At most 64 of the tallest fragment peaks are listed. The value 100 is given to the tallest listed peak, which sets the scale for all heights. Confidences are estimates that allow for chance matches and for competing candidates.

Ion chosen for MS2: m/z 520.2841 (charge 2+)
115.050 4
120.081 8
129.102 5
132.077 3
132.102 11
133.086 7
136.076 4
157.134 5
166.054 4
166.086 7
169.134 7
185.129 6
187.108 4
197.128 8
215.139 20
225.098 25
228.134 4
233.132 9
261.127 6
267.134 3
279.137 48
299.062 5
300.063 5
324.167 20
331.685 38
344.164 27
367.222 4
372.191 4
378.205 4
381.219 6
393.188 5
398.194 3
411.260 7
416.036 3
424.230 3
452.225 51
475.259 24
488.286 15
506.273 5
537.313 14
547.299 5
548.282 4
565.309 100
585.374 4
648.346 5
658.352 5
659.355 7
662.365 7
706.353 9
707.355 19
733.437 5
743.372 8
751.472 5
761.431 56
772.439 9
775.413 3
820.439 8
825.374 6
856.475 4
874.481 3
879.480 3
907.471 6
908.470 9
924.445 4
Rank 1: SHVQIPVM[Oxidation]L (firm, 99%)
Elemental formula: C46H78N12O13S
Calculated mass: 1038.5532 Da
Mass error: +0.4 ppm
Backbone bonds with an ion: 7 of 8
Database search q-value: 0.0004
Taxon: Homo sapiens
Precursor neutral mass: 1038.554 Da
Ions assigned: 132.102 (y1); 169.134 (int. PV-CO); 197.128 (int. PV); 215.139 (y2-CH4SO); 225.098 (b2); 228.134 (int. VQ); 261.127 (y2-H2O); 279.137 (y2); 324.167 (b3); 331.685 (b6 2+); 344.164 (int. PVM[Oxidation]); 378.205 (y3); 381.219 (b7 2+); 411.260 (y4-CH4SO); 424.230 (a4); 452.225 (b4); 475.259 (y4); 488.286 (p-CH4SO 2+); 537.313 (a5); 547.299 (b5-H2O); 548.282 (b5-NH3); 565.309 (b5); 662.365 (b6); 733.437 (a7); 751.472 (y7-CH4SO); 761.431 (b7); 908.470 (b8)

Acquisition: organism=Homo sapiens. The sample: extract: HLA-I bound peptides (immunoprecipitation). Protease treatment was omitted before the peptides were measured. Spectra were acquired by HCD fragmentation; the instrument was Orbitrap Fusion Lumos.